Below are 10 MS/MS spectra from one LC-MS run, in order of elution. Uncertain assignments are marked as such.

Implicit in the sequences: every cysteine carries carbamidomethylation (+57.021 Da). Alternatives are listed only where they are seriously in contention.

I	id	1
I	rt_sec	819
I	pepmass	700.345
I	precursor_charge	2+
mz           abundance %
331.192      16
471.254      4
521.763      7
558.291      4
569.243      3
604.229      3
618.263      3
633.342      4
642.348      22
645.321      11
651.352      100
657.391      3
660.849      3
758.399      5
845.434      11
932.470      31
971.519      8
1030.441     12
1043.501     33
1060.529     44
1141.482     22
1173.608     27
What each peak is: 331.192 -> y3, 471.254 -> y5-H3PO4, 558.291 -> y6-H3PO4, 569.243 -> y5, 645.321 -> y7-H3PO4, 651.352 -> prec-H3PO4++, 657.391 -> b6, 758.399 -> y8-H3PO4, 845.434 -> y9-H3PO4, 932.470 -> y10-H3PO4, 971.519 -> b10-H3PO4, 1030.441 -> y10, 1060.529 -> y11-H3PO4, 1141.482 -> y11-NH3, 1173.608 -> y12-H3PO4
Proposed peptide: KIQSSLSSAS[Phospho]PSK
Assignment confidence: 0.90
Mods: phosphorylation on S10
Elemental formula: C55H99N16O24P
Calculated mass: 1398.6756 Da
Intensity explained: 80%
Protein: ORC ubiquitin ligase 1 (OBI1, Q5W0B1)
Protein positions: 710-722
Precursor neutral mass: 1398.675 Da

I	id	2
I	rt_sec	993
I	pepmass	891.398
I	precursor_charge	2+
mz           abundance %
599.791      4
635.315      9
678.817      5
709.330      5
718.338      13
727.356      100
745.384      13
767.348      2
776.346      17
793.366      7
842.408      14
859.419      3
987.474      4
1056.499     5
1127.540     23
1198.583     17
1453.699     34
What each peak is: 599.791 -> y11-H3PO4++, 635.315 -> y12-H3PO4++, 678.817 -> y13-H3PO4++, 727.356 -> y14-H3PO4++, 745.384 -> y6, 767.348 -> y14-H2O++, 776.346 -> y14++, 842.408 -> prec-H3PO4++, 859.419 -> y7, 987.474 -> y8, 1056.499 -> y9-H3PO4, 1127.540 -> y10-H3PO4, 1198.583 -> y11-H3PO4, 1453.699 -> y14-H3PO4
Proposed peptide: MVPSAAAS[Phospho]QNPESEKR
Assignment confidence: 0.99
Mods: phosphorylation on S8
Elemental formula: C69H117N22O29PS
Calculated mass: 1780.7815 Da
Intensity explained: 91%
Protein: Serine protease FAM111A (FAM111A, Q96PZ2)
Protein positions: 272-287
Precursor neutral mass: 1780.781 Da

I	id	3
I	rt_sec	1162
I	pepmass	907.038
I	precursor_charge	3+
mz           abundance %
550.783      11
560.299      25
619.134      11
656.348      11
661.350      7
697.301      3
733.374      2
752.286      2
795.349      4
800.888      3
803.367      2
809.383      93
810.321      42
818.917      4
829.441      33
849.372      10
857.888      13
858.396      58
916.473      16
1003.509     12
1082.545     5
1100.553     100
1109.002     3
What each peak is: 550.783 -> y12++, 560.299 -> y6, 661.350 -> y7, 829.441 -> y9, 916.473 -> y10, 1003.509 -> y11, 1082.545 -> y12-H2O, 1100.553 -> y12
Proposed peptide: SSSSAS[Phospho]QSNHSCTSMPSSPATPASGTK
Assignment confidence: 0.10
Next best: SSSSASQSNHS[Phospho]CTSMPSSPATPASGTK, 0.05; SSSS[Phospho]ASQSNHSCTSMPSSPATPASGTK, 0.05; SSSSASQS[Phospho]NHSCTSMPSSPATPASGTK, 0.05
Too few site-determining ions to place the modification firmly.
Precursor neutral mass: 2718.092 Da

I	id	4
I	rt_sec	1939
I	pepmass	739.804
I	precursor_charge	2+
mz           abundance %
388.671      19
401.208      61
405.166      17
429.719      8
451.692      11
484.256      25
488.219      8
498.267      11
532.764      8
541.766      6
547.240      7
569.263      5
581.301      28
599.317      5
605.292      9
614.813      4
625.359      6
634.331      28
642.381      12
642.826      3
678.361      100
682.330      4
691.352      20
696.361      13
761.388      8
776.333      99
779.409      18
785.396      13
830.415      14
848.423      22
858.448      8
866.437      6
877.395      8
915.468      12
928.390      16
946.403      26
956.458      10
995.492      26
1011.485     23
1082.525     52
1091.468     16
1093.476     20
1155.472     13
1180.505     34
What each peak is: 388.671 -> y6++, 401.208 -> y3, 484.256 -> y4-H3PO4, 547.240 -> y9-H3PO4++, 581.301 -> y5-H3PO4, 605.292 -> b6-H3PO4, 678.361 -> y6-H3PO4, 776.333 -> y6, 779.409 -> y7-H3PO4, 877.395 -> y7, 946.403 -> y8-H3PO4, 1093.476 -> y9-H3PO4, 1180.505 -> y10-H3PO4
Proposed peptide: VTSFS[Phospho]TPPT[Phospho]PER
Assignment confidence: 0.80
Next best: VTS[Phospho]FSTPPT[Phospho]PER, 0.15
Too few site-determining ions to place the modification firmly.
Protein: Uncharacterized protein KIAA0930 (KIAA0930, Q6ICG6)
Protein positions: 285-296
Precursor neutral mass: 1477.593 Da

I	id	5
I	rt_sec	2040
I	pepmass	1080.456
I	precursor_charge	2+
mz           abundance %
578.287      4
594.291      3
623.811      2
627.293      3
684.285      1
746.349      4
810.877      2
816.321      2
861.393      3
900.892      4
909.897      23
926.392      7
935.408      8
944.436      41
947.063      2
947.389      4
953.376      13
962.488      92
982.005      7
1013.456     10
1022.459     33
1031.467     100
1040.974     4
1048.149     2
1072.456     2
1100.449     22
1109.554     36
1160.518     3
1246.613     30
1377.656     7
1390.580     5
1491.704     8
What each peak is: 578.287 -> y5, 623.811 -> y11++, 746.349 -> y13++, 810.877 -> y14++, 816.321 -> b8-H3PO4, 861.393 -> y15++, 944.436 -> y17-H3PO4++, 953.376 -> b9-H3PO4, 962.488 -> y9, 1031.467 -> prec-H3PO4++, 1100.449 -> b10-H3PO4, 1109.554 -> y10, 1246.613 -> y11, 1377.656 -> y12, 1491.704 -> y13
Proposed peptide: SSPS[Phospho]TENMHFPSSISSQTR
Assignment confidence: 0.60
Next best: S[Phospho]SPSTENMHFPSSISSQTR, 0.15; SS[Phospho]PSTENMHFPSSISSQTR, 0.15
Too few site-determining ions to place the modification firmly.
Protein: C-myc promoter-binding protein (DENND4A, Q7Z401)
Protein positions: 1508-1526
Precursor neutral mass: 2158.897 Da

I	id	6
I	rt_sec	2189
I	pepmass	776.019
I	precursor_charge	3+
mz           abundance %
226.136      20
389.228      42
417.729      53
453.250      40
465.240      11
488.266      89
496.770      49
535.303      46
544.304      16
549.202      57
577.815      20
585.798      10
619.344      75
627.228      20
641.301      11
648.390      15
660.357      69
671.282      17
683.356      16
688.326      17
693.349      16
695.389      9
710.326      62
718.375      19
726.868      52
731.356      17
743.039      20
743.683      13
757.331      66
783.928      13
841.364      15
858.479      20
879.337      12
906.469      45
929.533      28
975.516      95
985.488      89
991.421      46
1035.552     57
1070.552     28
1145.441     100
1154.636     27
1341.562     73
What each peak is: 671.282 -> y11++, 757.331 -> b7-H2O, 985.488 -> b9, 1145.441 -> y9, 1341.562 -> y11
Proposed peptide: RAS[Phospho]PPVSPIPVSEYCESENK
Assignment confidence: 0.40
Next best: RASPPVS[Phospho]PIPVSEYCESENK, 0.20
Too few site-determining ions to place the modification firmly.
Precursor neutral mass: 2325.035 Da

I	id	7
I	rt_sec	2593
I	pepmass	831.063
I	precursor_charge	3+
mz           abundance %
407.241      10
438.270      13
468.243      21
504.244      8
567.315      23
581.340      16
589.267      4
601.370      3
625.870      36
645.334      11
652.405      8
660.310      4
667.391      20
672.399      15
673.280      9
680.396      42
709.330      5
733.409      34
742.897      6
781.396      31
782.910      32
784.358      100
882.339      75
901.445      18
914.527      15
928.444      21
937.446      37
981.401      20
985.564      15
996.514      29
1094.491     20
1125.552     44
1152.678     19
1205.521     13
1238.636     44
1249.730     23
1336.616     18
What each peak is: 407.241 -> b4, 601.370 -> y5, 672.399 -> y6, 914.527 -> y8, 985.564 -> y9
Proposed peptide: VHGLPTTS[Phospho]PSGM[Oxidation]NMAELAQQVVK
Assignment confidence: 0.30
Next best: VHGLPT[Phospho]TSPSGMNM[Oxidation]AELAQQVVK, 0.10; VHGLPTT[Phospho]SPSGM[Oxidation]NMAELAQQVVK, 0.05; VHGLPT[Phospho]TSPSGM[Oxidation]NMAELAQQVVK, 0.05
Too few site-determining ions to place the modification firmly.
Precursor neutral mass: 2490.167 Da

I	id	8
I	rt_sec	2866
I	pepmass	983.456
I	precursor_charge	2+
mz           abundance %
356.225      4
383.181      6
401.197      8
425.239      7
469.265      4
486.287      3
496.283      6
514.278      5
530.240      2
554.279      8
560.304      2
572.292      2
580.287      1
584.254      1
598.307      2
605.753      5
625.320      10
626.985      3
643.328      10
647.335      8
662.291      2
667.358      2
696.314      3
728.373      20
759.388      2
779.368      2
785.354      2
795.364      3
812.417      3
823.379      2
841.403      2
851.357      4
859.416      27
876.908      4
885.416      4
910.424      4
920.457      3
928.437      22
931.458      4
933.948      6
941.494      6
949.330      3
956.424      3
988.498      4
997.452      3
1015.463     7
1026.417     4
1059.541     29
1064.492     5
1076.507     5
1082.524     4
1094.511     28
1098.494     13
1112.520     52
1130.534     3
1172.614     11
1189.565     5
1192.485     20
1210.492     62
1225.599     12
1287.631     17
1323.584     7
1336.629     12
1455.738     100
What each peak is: 401.197 -> b4, 496.283 -> b5-H2O, 514.278 -> b5, 560.304 -> y6, 605.753 -> y12++, 625.320 -> b6-H2O, 643.328 -> b6, 647.335 -> y7, 662.291 -> y13++, 841.403 -> y9-H2O, 859.416 -> y9, 928.437 -> y10-H3PO4, 1015.463 -> y11-H3PO4, 1026.417 -> y10, 1112.520 -> y12-H3PO4, 1192.485 -> y12-H2O, 1210.492 -> y12, 1225.599 -> y13-H3PO4, 1323.584 -> y13
Proposed peptide: ASLELELPSS[Phospho]PDSTGGTPK
Assignment confidence: 0.98
Mods: phosphorylation on S10
Elemental formula: C80H133N20O35P
Calculated mass: 1964.8980 Da
Intensity explained: 43%
Protein: Teashirt homolog 3 (TSHZ3, Q63HK5)
Protein positions: 324-342
Precursor neutral mass: 1964.897 Da

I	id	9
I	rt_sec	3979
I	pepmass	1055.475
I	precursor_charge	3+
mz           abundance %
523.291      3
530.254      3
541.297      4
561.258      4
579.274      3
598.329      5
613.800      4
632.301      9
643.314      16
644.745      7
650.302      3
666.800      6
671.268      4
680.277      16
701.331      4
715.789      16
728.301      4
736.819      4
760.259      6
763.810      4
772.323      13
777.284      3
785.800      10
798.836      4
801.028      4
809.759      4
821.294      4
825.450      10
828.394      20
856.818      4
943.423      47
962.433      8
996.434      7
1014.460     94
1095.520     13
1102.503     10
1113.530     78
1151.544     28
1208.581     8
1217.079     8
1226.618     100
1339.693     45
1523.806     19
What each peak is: 579.274 -> b6-H3PO4, 613.800 -> y13++, 643.314 -> y7, 650.302 -> b7-H3PO4, 828.394 -> y9, 943.423 -> y10, 996.434 -> y11-H2O, 1014.460 -> y11, 1095.520 -> y12-H2O, 1113.530 -> y12, 1208.581 -> y13-H2O, 1226.618 -> y13, 1339.693 -> y14, 1523.806 -> y16
Proposed peptide: TT[Phospho]PPEAAQNGQS[Phospho]PMAALILVADNAGGSHASK
Assignment confidence: 0.75
Next best: T[Phospho]TPPEAAQNGQS[Phospho]PMAALILVADNAGGSHASK, 0.15
Too few site-determining ions to place the modification firmly.
Protein: Interferon regulatory factor 2-binding protein 2 (IRF2BP2, Q7Z5L9)
Protein positions: 412-442
Precursor neutral mass: 3163.403 Da

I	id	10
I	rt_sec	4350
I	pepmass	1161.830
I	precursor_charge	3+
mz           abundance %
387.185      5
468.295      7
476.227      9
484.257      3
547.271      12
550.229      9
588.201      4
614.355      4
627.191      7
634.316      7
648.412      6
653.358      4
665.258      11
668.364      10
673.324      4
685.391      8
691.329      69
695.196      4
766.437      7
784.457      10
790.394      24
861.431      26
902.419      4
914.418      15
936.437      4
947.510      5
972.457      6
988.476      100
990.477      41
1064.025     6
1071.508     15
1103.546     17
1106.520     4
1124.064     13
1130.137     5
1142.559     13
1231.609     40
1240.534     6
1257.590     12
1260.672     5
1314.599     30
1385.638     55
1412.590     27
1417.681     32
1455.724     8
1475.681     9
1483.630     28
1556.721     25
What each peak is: 387.185 -> y3-H2O, 476.227 -> y4, 547.271 -> y5, 614.355 -> b6, 634.316 -> y6, 668.364 -> b7-NH3, 673.324 -> y7-H2O, 685.391 -> b7, 691.329 -> y7, 695.196 -> int PES[Phospho]DGE, 766.437 -> b8-H2O, 784.457 -> b8, 790.394 -> y8, 861.431 -> y9, 914.418 -> y19-H3PO4++, 947.510 -> b9, 972.457 -> y10-H2O, 990.477 -> y10, 1103.546 -> y11, 1142.559 -> y12-H2O, 1231.609 -> y13, 1412.590 -> b13-NH3, 1417.681 -> y15
Proposed peptide: NVLSSLAVYAEDS[Phospho]EPES[Phospho]DGEAGIEAVGSAAEEK
Assignment confidence: 0.85
Mods: phosphorylation on S13 and phosphorylation on S17
Elemental formula: C139H221N35O65P2
Calculated mass: 3482.4539 Da
Intensity explained: 51%
Protein: SAP30-binding protein (SAP30BP, Q9UHR5)
Protein positions: 6-38
Precursor neutral mass: 3482.468 Da

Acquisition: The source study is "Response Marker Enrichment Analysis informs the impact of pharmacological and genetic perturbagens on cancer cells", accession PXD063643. Taxonomy: Homo sapiens. Conditions of this sample: strain: P31/FUJ; material: acute myeloid leukaemia cell line cells; health: acute myeloid leukaemia; treatment: cytarabine; dose: 2 µM; time: 2 h; extract: phosphopeptide enrichment (TiO2). Protease used: trypsin. The data come from Q Exactive.